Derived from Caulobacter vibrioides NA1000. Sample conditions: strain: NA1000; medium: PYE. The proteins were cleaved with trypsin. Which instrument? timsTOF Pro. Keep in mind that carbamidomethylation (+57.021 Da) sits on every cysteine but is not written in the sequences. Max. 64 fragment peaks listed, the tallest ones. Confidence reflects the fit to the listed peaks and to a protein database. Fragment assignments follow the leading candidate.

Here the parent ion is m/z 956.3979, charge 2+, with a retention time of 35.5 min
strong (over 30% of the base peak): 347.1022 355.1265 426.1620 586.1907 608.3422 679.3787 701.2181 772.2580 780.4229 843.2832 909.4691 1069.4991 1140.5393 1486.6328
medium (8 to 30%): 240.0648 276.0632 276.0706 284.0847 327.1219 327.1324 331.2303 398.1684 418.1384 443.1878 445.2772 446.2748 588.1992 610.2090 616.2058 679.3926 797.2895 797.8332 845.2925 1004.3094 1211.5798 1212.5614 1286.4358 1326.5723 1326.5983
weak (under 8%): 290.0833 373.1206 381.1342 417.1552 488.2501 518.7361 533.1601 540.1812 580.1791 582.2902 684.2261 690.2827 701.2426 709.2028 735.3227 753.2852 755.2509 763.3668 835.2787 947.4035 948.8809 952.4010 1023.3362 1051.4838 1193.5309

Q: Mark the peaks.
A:
internal CD	276.0632
b3	284.0847
internal CE	290.0833
a4	327.1324
y3	331.2303
internal ACD	347.1022
b4	355.1265
a5	398.1684
internal DAAC	418.1384
b5	426.1620
y4	445.2772
b6	586.1907
y5	608.3422
y6	679.3787
b7	701.2181
b8	772.2580
y7	780.4229
b9	843.2832
y8	909.4691
precursor-18(2+)	947.4035
y9-18	1051.4838
y9	1069.4991
y10	1140.5393
y11	1211.5798
b13-18	1286.4358
y12	1326.5983
y13	1486.6328

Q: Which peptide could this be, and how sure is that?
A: {"[-17.0265]-QGDAACDAACETAYNALK": "very strong"}

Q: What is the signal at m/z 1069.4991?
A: That's y9 at m/z 1069.4991, in other words the last 9 residues (CETAYNALK), charge 1+.

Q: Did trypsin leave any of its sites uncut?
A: There are none.